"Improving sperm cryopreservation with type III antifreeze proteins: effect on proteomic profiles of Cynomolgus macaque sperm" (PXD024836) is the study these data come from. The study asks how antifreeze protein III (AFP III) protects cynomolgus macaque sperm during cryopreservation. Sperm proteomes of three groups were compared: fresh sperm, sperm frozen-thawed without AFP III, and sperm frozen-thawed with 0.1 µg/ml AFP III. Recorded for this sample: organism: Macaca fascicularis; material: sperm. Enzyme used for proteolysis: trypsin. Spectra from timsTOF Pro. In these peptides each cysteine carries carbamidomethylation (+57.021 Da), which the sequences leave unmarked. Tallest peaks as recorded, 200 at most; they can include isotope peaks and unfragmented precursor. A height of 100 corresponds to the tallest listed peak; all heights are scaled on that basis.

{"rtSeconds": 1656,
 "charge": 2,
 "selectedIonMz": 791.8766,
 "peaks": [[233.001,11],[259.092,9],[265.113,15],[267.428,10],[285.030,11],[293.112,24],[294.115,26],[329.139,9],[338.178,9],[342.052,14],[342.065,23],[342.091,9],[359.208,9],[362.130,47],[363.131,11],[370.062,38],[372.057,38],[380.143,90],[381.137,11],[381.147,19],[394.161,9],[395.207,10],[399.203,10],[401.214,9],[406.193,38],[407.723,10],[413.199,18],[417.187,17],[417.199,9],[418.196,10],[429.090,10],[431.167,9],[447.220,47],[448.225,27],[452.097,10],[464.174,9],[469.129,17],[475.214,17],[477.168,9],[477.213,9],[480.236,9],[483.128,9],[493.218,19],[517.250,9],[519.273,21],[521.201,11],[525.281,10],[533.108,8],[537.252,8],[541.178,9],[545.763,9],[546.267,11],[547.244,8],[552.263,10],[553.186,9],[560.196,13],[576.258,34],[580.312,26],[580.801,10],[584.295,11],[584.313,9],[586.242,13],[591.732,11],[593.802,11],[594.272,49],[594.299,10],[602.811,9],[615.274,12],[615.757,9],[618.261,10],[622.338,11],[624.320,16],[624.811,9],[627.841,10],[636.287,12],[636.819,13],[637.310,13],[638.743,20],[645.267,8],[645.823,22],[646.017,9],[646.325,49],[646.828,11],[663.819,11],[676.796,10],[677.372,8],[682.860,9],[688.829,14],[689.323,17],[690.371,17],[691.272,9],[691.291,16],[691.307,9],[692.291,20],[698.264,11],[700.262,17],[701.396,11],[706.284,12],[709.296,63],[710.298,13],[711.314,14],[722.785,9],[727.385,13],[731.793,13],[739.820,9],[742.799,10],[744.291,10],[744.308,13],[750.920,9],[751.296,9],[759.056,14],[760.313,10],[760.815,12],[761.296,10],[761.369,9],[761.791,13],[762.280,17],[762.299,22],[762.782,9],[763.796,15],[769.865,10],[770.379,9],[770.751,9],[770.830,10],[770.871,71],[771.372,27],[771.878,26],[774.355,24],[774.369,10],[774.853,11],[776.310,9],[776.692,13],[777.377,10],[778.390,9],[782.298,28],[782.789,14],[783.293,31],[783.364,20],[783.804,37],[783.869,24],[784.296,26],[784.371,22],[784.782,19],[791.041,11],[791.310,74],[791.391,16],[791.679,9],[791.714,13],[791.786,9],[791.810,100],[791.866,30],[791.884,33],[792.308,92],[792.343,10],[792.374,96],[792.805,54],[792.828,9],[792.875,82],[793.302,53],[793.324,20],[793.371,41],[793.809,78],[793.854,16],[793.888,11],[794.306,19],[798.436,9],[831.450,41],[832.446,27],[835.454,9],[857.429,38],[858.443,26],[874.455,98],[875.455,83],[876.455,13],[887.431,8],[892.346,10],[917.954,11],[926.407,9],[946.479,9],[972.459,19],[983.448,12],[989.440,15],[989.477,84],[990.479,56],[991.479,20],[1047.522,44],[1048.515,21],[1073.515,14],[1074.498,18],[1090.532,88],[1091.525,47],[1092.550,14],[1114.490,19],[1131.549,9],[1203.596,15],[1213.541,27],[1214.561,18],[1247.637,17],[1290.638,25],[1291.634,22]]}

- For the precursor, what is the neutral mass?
  Applying (m/z − 1.00728) × 2 yields 1581.739 Da.

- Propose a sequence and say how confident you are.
  YESLTDPSK(carb)LDSGK (0.90)

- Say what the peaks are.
  - 874.455: y8
- 380.143: b3
- 1090.532: y10
- 989.477: y9
- 875.455: y8 13C
- 709.296: b6
- 990.479: y9 13C
- 594.272: b5
- 362.130: b3-H2O
- 406.193: y4
- 857.429: y8-NH3
- 576.258: b5-H2O
- 1290.638: y12
- 783.869: parent-NH3++ 13C
- 293.112: b2
- 1291.634: y12 13C
- 784.371: parent-NH3++ 13C2
- 645.823: y12++
- 519.273: y5
- 991.479: y9 13C2
- 783.364: parent-NH3++
- 381.147: b3 13C
- 972.459: y9-NH3
- 493.218: b4
- 475.214: b4-H2O
- 690.371: y6
- 691.291: b6-H2O
- 265.113: a2
- 1203.596: y11
- 1073.515: y10-NH3
- 636.819: y12-H2O++
- 710.298: b6 13C
- 876.455: y8 13C2
- 637.310: y12-NH3++
- 584.295: internal-PSK(carb)LD
- 593.802: y11-NH3++
- 546.267: y10++ 13C
- 363.131: b3-H2O 13C
- 594.299: y11-NH3++ 13C
- 545.763: y10++
- 537.252: y10-NH3++

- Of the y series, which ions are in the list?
  y4, y5, y6, y8, y9, y10, y11 and y12.

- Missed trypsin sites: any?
  The peptide contains none.

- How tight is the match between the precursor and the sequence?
  m/z (calc) = 791.8834; error = -8.6 ppm.